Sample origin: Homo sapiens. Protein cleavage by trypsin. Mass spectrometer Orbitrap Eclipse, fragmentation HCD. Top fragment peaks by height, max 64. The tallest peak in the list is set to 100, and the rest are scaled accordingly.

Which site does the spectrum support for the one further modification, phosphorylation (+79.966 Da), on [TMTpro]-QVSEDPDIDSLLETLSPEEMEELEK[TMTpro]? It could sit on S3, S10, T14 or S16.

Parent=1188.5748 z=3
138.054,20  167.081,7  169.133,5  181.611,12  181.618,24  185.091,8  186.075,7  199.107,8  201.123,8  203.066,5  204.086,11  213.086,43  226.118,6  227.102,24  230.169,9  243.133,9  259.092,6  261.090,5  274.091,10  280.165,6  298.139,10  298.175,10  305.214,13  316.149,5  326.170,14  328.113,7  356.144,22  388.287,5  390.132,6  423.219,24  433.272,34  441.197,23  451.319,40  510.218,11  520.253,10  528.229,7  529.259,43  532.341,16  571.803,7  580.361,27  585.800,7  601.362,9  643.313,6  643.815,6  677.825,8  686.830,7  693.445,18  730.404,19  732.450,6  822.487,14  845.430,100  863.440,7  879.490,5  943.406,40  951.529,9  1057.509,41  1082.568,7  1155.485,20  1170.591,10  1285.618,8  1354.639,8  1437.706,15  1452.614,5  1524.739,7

The peptide is [TMTpro]-QVS[Phospho]EDPDIDSLLETLSPEEMEELEK[TMTpro], with the modification on S3. Looking at b5 at 943.406 and b7 at 1155.485, the match is with S3, not with S10. The evidence from b5 at 943.406 and b7 at 1155.485 fits S3 and not T14. With the modification on S3 there is a fit to b5 at 943.406, b7 at 1155.485 and y10 at 1524.739; with it on S16 there is not.

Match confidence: confident, 99%
Assigned peaks: y1 451.319 | y2 580.361 | y3 693.445 | y4 822.487 | y5 951.529 | y6 1082.568 | y9 1437.706 | y10 1524.739 | b1 433.272 | b2 532.341 | b5 943.406 | b7 1155.485 | b3-H3PO4 601.362 | b4-H3PO4 730.404 | b5-H3PO4 845.430 | b7-H3PO4 1057.509 | b8-H3PO4 1170.591 | b9-H3PO4 1285.618 | b10-H2O 1452.614 | SP-H2O internal 167.081 | SP internal 185.091 | PE-CO internal 199.107 | SL internal 201.123 | DS internal 203.066 | DP internal 213.086 | PE internal 227.102 | LE internal 243.133 | EE internal 259.092 | EM internal 261.090 | LSP-H2O internal 280.165 | IDS-H2O internal 298.139 | LSP internal 298.175 | IDS internal 316.149 | PDI internal 326.170 | DPD internal 328.113 | PEE internal 356.144 | EEM internal 390.132 | DPDI internal 441.197 | PDIDS internal 528.229 | cleaved tag 305.214